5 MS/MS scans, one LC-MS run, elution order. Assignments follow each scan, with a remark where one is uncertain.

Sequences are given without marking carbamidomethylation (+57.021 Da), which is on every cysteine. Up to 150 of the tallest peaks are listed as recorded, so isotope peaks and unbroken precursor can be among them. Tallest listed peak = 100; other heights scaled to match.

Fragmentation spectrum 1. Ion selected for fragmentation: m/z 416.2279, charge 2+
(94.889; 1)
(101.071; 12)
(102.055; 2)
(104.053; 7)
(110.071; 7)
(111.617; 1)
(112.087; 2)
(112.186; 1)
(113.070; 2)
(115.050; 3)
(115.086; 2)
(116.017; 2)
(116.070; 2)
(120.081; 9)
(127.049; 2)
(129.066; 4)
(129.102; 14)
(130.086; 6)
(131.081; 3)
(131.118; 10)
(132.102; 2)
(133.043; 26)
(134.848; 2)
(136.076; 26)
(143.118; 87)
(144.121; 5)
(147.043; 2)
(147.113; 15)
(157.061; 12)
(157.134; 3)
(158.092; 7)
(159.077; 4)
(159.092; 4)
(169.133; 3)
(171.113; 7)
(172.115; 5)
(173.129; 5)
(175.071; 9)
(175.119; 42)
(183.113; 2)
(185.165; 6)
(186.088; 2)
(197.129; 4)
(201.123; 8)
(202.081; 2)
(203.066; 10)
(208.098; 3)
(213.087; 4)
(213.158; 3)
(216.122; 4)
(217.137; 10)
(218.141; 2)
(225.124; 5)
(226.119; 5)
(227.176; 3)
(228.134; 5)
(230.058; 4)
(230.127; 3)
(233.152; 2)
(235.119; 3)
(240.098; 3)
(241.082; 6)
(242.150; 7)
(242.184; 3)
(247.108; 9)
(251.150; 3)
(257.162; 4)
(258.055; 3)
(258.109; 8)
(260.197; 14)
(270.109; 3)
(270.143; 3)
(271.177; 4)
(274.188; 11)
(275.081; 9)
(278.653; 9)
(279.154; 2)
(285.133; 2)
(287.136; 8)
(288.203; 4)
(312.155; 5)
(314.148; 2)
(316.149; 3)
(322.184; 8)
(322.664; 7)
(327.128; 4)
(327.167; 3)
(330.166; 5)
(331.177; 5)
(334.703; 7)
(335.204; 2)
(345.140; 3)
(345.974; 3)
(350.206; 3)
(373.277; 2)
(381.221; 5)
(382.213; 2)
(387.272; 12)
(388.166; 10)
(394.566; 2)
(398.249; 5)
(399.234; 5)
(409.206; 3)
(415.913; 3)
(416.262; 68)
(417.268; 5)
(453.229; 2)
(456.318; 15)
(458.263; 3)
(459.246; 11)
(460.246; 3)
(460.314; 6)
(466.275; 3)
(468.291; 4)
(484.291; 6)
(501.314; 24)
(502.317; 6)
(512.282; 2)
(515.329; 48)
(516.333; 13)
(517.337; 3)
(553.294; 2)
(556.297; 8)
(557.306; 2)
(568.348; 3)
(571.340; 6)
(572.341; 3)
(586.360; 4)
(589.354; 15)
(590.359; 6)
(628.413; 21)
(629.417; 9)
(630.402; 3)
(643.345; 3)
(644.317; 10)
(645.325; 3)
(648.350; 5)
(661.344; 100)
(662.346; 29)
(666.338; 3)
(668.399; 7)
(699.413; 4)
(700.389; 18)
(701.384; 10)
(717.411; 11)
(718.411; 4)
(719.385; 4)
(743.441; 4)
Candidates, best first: {"GICNLVR": "confident"}
Formula: C34H62N12O10S
Theoretical neutral mass: 830.4433 Da
Matched intensity: 34%
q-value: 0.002
Protein: Protein HEG homolog 1 (HEG1, Q9ULI3)
Location: 1060-1066
Order not fixed by the main ion series: G1-I2
Matched peaks:
112.087 → Imm-R-17
133.043 → Imm-C(cam)
143.118 → a(2)
144.121 → a(2) 13C
158.092 → y(1)-17
171.113 → b(2)
175.119 → y(1)
257.162 → y(2)-17
274.188 → y(2)
322.664 → y(5)-17(2+)
331.177 → y(5)(2+)
387.272 → y(3)
388.166 → int(ICN)
484.291 → y(4)-17
501.314 → y(4)
502.317 → y(4) 13C
644.317 → y(5)-17
645.325 → y(5)-17 13C
661.344 → y(5)
662.346 → y(5) 13C

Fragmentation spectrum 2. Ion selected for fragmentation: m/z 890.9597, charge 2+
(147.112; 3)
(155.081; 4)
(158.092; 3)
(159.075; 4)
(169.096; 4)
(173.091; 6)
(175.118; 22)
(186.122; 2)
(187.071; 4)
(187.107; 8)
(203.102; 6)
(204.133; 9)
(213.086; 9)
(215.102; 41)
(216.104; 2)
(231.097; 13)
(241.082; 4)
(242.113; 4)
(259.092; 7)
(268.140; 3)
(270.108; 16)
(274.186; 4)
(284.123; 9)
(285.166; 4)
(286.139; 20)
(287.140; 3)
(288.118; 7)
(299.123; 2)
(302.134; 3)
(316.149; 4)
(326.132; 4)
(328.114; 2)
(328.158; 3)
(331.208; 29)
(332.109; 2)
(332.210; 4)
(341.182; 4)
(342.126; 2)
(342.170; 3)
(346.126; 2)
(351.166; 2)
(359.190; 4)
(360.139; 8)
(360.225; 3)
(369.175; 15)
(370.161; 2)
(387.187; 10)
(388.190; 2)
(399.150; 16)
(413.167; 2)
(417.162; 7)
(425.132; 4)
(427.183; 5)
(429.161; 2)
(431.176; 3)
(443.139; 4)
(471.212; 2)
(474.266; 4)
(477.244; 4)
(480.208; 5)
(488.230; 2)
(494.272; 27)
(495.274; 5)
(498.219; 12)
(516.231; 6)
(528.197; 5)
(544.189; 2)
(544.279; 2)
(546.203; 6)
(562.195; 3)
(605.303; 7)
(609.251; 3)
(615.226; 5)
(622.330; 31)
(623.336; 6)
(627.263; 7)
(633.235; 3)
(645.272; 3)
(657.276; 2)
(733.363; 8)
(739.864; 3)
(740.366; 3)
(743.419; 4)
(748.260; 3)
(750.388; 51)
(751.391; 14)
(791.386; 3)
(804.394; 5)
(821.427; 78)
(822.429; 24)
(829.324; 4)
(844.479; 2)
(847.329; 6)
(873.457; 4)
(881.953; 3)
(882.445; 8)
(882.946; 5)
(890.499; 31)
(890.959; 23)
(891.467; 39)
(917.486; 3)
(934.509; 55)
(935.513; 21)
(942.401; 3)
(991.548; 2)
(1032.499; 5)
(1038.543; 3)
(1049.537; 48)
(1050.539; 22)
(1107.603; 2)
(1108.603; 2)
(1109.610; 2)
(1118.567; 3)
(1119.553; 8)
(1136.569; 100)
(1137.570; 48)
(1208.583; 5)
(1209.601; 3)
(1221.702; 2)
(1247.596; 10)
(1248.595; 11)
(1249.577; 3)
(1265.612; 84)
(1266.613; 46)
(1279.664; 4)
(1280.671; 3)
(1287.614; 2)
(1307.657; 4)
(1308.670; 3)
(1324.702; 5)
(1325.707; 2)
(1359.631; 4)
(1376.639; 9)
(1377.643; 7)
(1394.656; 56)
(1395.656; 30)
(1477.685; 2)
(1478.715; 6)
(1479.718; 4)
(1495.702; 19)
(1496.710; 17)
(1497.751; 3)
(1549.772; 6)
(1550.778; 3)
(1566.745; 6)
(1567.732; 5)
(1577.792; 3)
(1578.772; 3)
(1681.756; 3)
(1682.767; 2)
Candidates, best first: {"QRPYVVTFCGVNGVGK": "fairly confident"}
Formula: C79H125N23O22S
Theoretical neutral mass: 1779.9090 Da
Matched intensity: 12%
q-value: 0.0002
Protein: Signal recognition particle receptor subunit alpha (SRPRA, P08240)
Location: 416-431
Order not fixed by the main ion series: Q1-R2, P3-V6, C9-G10
Matched peaks:
147.112 → y(1)
186.122 → y(2)-18
187.107 → y(2)-17
204.133 → y(2)
268.140 → b(2)-17
285.166 → b(2)
360.225 → y(4)
387.187 → y(8)-17(2+)
474.266 → y(5)
739.864 → b(13)(2+)
740.366 → b(13)(2+) 13C
743.419 → b(6)
844.479 → b(7)
881.953 → p-18(2+)
882.445 → p-17(2+)
882.946 → p-17(2+) 13C
890.959 → p(2+)
891.467 → p(2+) 13C
991.548 → b(8)
1119.553 → y(11)-18
1208.583 → b(10)
1279.664 → a(11)
1280.671 → a(11) 13C
1307.657 → b(11)
1308.670 → b(11) 13C
1478.715 → b(13)
1479.718 → b(13) 13C
1577.792 → b(14)
Further peaks fit a co-eluting peptide: VDATEESDLAQQYGVR [z=2] - y(1) 175.118, b(2) 215.102, y(2) 274.186, b(3) 286.139, y(3) 331.208, y(4) 494.272, b(5) 516.231, y(5) 622.330, b(6) 645.272, y(6) 750.388, y(7) 821.427, b(8) 847.329, y(8) 934.509, y(9) 1049.537, y(10) 1136.569, y(11) 1265.612, y(12) 1394.656, y(13) 1495.702, y(14) 1566.745, y(15) 1681.756

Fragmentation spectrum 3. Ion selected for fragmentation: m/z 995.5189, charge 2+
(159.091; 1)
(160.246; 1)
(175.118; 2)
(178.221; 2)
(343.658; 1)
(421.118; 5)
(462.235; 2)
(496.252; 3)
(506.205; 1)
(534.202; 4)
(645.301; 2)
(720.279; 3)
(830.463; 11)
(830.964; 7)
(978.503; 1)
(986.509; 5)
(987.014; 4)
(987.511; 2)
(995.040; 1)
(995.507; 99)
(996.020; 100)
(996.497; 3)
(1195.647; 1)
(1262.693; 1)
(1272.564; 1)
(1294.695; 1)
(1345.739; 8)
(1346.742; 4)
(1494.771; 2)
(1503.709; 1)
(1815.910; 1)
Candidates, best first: {"ASGDSARPVLLQVAESAYR": "fairly confident"}
Formula: C85H140N26O29
Theoretical neutral mass: 1989.0280 Da
Matched intensity: 19%
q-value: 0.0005
Protein: Electrogenic aspartate/glutamate antiporter SLC25A13, mitochondrial (SLC25A13, Q9UJS0)
Location: 313-331
Order not fixed by the main ion series: A1-D4, S5-R7, P8-Q12, A14-E15, S16-Y18
Matched peaks:
175.118 → y(1)
496.252 → y(4)
645.301 → b(7)
830.463 → y(15)(2+)
830.964 → y(15)(2+) 13C
986.509 → p-18(2+)
987.014 → p-18(2+) 13C
987.511 → p-18(2+) 13C2
1195.647 → b(12)
1294.695 → b(13)
1345.739 → y(12)
1346.742 → y(12) 13C
1494.771 → b(15)
1815.910 → b(18)

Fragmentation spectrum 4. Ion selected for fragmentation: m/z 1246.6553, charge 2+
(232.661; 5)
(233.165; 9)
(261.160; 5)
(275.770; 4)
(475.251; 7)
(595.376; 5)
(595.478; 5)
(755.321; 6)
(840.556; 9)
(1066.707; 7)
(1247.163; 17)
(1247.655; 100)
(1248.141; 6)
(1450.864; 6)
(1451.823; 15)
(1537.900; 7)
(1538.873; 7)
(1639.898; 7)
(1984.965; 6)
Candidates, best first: {"FIVDYSETSPQCPKPGVILLTK": "tentative"}
Matched peaks:
233.165 → a(2)
261.160 → b(2)
475.251 → b(4)
840.556 → y(8)
1450.864 → y(13)
1537.900 → y(14)

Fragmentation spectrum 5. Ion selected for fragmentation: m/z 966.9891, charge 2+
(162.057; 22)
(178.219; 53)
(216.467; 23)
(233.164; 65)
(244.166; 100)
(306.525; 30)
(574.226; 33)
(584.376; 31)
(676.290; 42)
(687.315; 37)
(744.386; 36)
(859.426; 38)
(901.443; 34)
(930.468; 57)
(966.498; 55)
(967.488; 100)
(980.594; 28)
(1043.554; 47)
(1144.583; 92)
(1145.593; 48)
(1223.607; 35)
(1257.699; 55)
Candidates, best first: {"FLDGNELTLADCNLLPK": "fairly confident"}
Formula: C85H137N21O28S
Theoretical neutral mass: 1931.9663 Da
Matched intensity: 54%
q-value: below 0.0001
Protein: Chloride intracellular channel protein 1 (CLIC1, O00299)
Location: 167-183
Order not fixed by the main ion series: F1-E6, D11-C12, N13-L15, P16-K17
Matched peaks:
233.164 → a(2)
244.166 → y(2)
584.376 → y(5)
676.290 → b(6)
859.426 → y(7)
930.468 → y(8)
1043.554 → y(9)
1144.583 → y(10)
1145.593 → y(10) 13C
1257.699 → y(11)

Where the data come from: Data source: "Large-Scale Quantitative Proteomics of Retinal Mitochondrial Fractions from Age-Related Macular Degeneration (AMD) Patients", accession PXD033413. The biological material was derived from Homo sapiens. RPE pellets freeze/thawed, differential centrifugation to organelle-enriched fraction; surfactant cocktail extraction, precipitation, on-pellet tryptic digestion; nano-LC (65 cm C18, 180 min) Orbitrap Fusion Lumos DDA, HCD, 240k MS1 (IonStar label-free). Recorded for this sample: material: retinal pigment epithelium, organelle-enriched fraction; clinical group: no AMD (Minnesota Grading System stage 1). Proteolysis was carried out with trypsin. Measurements were performed with Orbitrap Fusion Lumos as the instrument.